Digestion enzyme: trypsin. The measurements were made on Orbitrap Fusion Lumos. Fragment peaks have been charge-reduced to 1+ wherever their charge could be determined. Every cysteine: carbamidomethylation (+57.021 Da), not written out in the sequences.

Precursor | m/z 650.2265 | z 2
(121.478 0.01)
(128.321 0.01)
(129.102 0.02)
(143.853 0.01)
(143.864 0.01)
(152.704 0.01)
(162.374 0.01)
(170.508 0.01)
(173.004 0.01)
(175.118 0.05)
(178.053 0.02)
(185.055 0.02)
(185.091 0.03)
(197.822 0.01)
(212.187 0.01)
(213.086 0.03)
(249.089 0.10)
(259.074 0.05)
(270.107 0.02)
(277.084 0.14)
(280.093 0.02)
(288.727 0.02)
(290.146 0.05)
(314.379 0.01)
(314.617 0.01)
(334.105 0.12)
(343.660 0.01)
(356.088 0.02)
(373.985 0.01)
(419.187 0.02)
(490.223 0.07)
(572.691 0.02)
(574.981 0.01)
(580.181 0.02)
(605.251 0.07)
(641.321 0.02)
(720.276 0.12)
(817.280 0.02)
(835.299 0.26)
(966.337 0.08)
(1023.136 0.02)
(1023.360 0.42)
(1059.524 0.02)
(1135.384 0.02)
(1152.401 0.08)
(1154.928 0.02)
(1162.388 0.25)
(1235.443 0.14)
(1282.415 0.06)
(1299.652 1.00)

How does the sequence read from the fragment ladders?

The precursor sits at m/z 650.2265 with charge 2+, so the neutral mass is 1298.438 Da.

y ladder (C-terminus first), start = water + proton (19.018):
y1 175.118: +156.100 = R
y2 290.146: +115.028 = D
y3 419.187: +129.041 = E
y4 490.223: +71.036 = A
y5 605.251: +115.028 = D
y6 720.276: +115.025 = D
y7 835.299: +115.023 = D
y8 966.337: +131.038 = M
y9 1023.360: +57.023 = G
y10 1152.401: +129.041 = E
Last y ion to MH+: 147.04 = M(+15.99)

Beginning at a proton (1.007), read the b ions from the N-terminus:
b2 277.084: +276.077 = a gap that could be E + M(+15.99)
b3 334.105: +57.021 = G
b5 580.181: +246.076 = a gap that could be D + M

Result: M[+15.9949]EGMDDDAEDR, 1298.439 Da (calculated).

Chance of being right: 99%
Fragment matches: y_1 (175.118); b_2-CH4SO (213.086); a_2 (249.089); b_2-H2O (259.074); b_3-CH4SO (270.107); b_2 (277.084); y_2 (290.146); b_3 (334.105); y_3 (419.187); y_4 (490.223); b_5 (580.181); y_5 (605.251); y_6 (720.276); y_7-H2O (817.280); y_7 (835.299); y_8 (966.337); y_9 (1023.360); y_10-NH3 (1135.384); y_10 (1152.401)